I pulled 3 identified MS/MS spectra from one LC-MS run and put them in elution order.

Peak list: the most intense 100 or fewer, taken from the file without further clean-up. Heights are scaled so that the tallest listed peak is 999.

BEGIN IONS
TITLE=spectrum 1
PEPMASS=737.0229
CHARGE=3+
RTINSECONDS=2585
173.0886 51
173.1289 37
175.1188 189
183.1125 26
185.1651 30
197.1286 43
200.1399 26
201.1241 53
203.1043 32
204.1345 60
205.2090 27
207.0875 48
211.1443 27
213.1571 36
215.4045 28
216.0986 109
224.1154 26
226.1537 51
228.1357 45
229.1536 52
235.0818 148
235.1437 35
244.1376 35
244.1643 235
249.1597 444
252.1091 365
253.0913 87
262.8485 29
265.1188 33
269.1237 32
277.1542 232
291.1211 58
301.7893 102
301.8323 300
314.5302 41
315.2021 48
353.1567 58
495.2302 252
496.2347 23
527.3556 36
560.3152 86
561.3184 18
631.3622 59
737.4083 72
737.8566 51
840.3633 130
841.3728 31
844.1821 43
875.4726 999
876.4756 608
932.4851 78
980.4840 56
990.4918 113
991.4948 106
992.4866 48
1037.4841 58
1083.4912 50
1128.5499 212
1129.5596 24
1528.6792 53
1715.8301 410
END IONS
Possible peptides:
- HNTAAPGFSQAHDPFASLANR | strong
Peak annotations:
175.12  y1
224.12  a2
235.08  b2-NH3
252.11  b2
353.16  b3
495.23  b5
496.23  b5+i
560.32  y5
561.32  y5+i
875.47  y8
876.48  y8+i
990.49  y9
991.49  y9+i

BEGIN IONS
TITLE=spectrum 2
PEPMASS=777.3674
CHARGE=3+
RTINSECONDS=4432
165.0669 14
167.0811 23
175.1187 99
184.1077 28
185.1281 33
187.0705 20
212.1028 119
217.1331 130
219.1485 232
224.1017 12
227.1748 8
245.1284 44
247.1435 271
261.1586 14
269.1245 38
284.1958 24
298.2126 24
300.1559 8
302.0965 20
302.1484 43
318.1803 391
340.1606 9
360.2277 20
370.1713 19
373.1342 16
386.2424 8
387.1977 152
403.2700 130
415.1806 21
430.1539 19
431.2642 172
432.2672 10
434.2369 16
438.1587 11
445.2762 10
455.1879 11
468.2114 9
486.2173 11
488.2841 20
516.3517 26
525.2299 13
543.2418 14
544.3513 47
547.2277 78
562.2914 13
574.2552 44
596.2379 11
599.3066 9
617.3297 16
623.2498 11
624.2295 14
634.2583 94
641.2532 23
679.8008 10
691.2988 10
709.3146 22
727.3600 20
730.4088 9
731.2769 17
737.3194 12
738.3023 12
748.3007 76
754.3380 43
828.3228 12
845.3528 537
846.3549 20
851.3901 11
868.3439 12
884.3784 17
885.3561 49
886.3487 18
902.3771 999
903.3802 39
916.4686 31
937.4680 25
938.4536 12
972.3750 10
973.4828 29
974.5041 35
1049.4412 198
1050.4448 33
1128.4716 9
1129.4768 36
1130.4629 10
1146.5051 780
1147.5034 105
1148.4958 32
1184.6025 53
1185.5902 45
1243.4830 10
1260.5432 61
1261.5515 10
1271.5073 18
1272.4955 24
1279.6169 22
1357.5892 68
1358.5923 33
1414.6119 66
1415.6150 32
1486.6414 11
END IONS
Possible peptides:
- FVAIIGEDAGPNPFGPNSC(cam)PDR | very strong
Peak annotations:
175.12  y1
184.11  internal PN-CO
185.13  internal AI
187.07  internal GE
212.10  internal PN
217.13  internal PF-CO
219.15  a2
227.17  internal II
245.13  internal PF
247.14  b2
269.12  internal GPN
284.20  internal VAI
298.21  internal AII
300.16  internal IGE
302.10  internal GED
302.15  internal PFG
318.18  b3
340.16  internal AGPN
370.17  y3-NH3
373.13  internal GEDA
387.20  y3
403.27  a4
415.18  internal IGED
431.26  b4
432.27  b4+i
516.35  a5
525.23  y9²⁺
544.35  b5
547.23  y4
634.26  y5
730.41  b7
731.28  y6-NH3
748.30  y6
828.32  y7-NH3
845.35  y7
846.35  y7+i
885.36  y8-NH3
902.38  y8
903.38  y8+i
916.47  b9
973.48  b10
1049.44  y9
1050.44  y9+i
1128.47  y10-H2O
1129.48  y10-NH3
1146.51  y10
1147.50  y10+i
1184.60  b12
1260.54  y11
1261.55  y11+i
1357.59  y12
1358.59  y12+i
1414.61  y13
1415.62  y13+i

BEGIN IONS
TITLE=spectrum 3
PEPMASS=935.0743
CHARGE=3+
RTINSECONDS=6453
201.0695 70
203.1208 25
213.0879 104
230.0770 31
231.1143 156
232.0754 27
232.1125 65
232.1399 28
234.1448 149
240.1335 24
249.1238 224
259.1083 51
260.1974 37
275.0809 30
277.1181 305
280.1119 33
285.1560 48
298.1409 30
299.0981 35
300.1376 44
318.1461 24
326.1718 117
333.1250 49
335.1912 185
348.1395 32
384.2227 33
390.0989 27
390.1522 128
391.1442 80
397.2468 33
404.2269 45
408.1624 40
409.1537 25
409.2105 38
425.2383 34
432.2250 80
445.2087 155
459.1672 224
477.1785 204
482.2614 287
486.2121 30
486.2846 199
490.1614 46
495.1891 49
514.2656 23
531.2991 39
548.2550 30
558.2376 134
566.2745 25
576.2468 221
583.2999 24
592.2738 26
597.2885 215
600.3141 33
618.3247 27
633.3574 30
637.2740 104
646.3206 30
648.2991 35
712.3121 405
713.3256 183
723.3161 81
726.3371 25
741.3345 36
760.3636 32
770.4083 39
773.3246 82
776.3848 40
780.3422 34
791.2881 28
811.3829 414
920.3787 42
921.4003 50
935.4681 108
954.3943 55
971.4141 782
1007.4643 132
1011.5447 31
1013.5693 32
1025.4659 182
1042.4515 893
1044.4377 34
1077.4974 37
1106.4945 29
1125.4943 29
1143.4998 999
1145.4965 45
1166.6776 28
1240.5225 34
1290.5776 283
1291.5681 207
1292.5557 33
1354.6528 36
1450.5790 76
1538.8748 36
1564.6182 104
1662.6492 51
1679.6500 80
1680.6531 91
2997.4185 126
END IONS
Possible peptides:
- EFMSVFGNLVDNC(cam)FTAC(cam)VDDFTSK | very strong
Peak annotations:
230.08  internal DN
232.08  internal AC(cam)
234.14  y2
249.12  a2
259.11  b2-H2O
275.08  internal NC(cam)
277.12  b2
285.16  internal GNL
300.14  internal MSV-H2O
318.15  internal MSV
333.13  internal TAC(cam)
335.19  y3
384.22  internal GNLV
390.15  b3-H2O
391.14  internal C(cam)FT-H2O
408.16  b3
409.15  internal C(cam)FT
432.23  internal FGNL
477.18  b4-H2O
482.26  y4
486.21  y8²⁺
490.16  internal C(cam)VDD
495.19  b4
576.25  b5-H2O
597.29  y5
637.27  y11-NH3²⁺
712.31  y6
723.32  b6-H2O
741.33  b6
780.34  b7-H2O
811.38  y7
954.39  y8-NH3
971.41  y8
1007.46  b9-H2O
1025.47  b9
1042.45  y9
1125.49  y10-H2O
1143.50  y10
1290.58  y11
1450.58  y12
1564.62  y13
1662.65  y14-NH3
1679.65  y14
1680.65  y14+i

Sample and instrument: Sample source (organism): Sordaria macrospora. Sample details: strain: R19027 (wild type); genotype: wild type; genome: PRJNA391581; material: mycelium; time: 7 days; medium: BMM liquid medium; method: trypsin digestion, pH 8. Proteins were subjected to digestion with trypsin.